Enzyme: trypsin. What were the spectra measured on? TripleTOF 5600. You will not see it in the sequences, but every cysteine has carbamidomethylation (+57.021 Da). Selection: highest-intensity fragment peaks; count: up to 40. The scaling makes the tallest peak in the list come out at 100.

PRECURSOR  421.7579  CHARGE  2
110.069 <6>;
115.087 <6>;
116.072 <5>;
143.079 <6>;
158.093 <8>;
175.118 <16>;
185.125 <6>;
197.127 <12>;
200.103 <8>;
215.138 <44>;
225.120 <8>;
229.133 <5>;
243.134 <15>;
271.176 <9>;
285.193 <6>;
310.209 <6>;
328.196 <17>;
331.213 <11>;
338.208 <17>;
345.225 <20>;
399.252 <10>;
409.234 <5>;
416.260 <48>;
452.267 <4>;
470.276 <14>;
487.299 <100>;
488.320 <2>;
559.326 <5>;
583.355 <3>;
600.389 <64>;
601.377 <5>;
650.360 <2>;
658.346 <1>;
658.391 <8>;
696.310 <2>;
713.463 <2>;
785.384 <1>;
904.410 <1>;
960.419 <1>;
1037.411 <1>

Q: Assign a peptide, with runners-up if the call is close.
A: ELIAAGLR
ID confidence: 0.95

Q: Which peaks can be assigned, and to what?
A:
| m/z | ion |
|---|---|
| 158.093 | y(1)-NH3 |
| 175.118 | y(1) |
| 200.103 | int(AAG) |
| 215.138 | a(2) |
| 225.120 | b(2)-H2O |
| 243.134 | b(2) |
| 271.176 | y(2)-NH3 |
| 328.196 | y(3)-NH3 |
| 338.208 | b(3)-H2O |
| 345.225 | y(3) |
| 416.260 | y(4) |
| 470.276 | y(5)-NH3 |
| 487.299 | y(5) |
| 583.355 | y(6)-NH3 |
| 600.389 | y(6) |
| 713.463 | y(7) |

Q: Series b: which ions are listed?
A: b2.

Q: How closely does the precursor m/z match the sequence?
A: m/z (calc) = 421.7584; error = -1.1 ppm.

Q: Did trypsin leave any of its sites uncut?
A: None present.

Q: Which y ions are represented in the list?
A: y1, y3, y4, y5, y6 and y7.